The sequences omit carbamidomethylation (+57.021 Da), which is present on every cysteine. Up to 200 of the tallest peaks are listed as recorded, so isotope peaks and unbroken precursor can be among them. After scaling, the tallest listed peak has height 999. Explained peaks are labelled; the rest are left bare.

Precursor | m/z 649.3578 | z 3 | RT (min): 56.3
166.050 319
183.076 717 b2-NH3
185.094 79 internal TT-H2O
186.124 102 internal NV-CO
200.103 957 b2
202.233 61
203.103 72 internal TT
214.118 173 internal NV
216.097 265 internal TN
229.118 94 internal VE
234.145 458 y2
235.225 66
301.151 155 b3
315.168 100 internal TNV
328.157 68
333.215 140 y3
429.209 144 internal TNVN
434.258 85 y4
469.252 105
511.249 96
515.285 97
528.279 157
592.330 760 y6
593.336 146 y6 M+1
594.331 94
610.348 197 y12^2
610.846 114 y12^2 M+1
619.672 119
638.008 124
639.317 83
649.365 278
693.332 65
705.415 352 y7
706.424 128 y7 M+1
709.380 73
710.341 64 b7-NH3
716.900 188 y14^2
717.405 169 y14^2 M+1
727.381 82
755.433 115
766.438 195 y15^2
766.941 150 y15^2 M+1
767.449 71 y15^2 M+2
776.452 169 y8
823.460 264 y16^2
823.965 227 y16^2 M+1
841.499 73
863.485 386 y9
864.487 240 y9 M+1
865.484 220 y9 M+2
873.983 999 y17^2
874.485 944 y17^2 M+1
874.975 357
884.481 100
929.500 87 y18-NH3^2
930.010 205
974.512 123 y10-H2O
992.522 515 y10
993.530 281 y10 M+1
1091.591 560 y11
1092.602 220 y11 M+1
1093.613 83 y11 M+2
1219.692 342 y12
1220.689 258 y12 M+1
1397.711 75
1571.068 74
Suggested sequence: AQTNVNVKVESAIGTTVSK
Confidence: 0.99
Not ruled out: n/a
Elemental formula: C82H144N24O30
Bonds covered: 14 of 18
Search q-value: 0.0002
Residues whose order the peaks leave open: A1-Q2, N6-V7, G14-T15, S18-K19

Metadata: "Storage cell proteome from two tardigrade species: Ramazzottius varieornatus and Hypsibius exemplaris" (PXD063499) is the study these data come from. Species in the dataset: Ramazzottius varieornatus and Hypsibius exemplaris. Sample conditions: material: storage cells; treatment: starved 48 h. Peptides were produced with trypsin as the protease. Fragment spectra were generated by HCD and measured on Orbitrap Exploris 480.